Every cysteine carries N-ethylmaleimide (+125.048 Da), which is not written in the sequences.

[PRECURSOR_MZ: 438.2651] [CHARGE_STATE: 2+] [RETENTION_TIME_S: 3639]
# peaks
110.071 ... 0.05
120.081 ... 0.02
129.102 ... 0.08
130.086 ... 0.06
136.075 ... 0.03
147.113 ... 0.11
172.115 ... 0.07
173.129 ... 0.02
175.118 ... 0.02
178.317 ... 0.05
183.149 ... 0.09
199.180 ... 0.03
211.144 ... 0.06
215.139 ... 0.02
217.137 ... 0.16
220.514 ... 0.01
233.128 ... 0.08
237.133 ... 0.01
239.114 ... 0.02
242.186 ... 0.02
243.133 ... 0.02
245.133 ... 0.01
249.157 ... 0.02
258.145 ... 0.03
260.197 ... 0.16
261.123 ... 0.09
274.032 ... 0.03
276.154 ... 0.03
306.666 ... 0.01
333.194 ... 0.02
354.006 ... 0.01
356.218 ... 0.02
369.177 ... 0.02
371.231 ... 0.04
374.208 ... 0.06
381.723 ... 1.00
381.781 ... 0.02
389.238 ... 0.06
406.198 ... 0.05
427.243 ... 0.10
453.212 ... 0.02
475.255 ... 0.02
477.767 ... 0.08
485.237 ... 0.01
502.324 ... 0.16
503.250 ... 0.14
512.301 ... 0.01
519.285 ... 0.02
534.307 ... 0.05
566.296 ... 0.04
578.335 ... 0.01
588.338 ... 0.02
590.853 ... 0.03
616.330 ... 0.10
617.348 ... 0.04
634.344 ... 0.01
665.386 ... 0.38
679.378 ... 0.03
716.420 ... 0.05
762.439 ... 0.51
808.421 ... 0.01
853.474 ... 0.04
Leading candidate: LPYIELK
P(correct): 0.99
Modified residues: none | Elemental formula: C43H70N8O11 | Mass error: -0.9 ppm | Matched intensity: 74% | Bond coverage: 6 of 6 | Observed mass: 874.516 Da | Order not fixed by the main ion series: none
Assigned peaks: y_1-H2O at 129.102, y_1-NH3 at 130.086, Imm-Y at 136.075, y_1 at 147.113, a_2 at 183.149, b_2 at 211.144, int IE-CO at 215.139, int PY-CO at 233.128, y_2-H2O at 242.186, int IE at 243.133, y_2 at 260.197, int PY at 261.123, y_5++ at 333.194, int IEL at 356.218, y_3-H2O at 371.231, b_3 at 374.208, y_6++ at 381.723, y_3 at 389.238, int YIE at 406.198, y_4 at 502.324, int PYIE at 503.250, a_5 at 588.338, b_5 at 616.330, y_5 at 665.386, y_6 at 762.439

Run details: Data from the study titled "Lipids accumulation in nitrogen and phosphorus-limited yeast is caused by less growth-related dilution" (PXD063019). The study's record names Yarrowia lipolytica and Rhodotorula toruloides. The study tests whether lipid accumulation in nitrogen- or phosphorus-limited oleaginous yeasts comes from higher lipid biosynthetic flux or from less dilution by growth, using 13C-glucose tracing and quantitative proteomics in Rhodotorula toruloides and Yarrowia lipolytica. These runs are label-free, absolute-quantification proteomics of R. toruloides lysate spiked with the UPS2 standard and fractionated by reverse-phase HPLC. The sample: strain: IFO0880; material: cells; method: label-free data-dependent acquisition, Orbitrap Fusion Lumos. Proteins were digested with trypsin. Spectra were acquired by HCD fragmentation.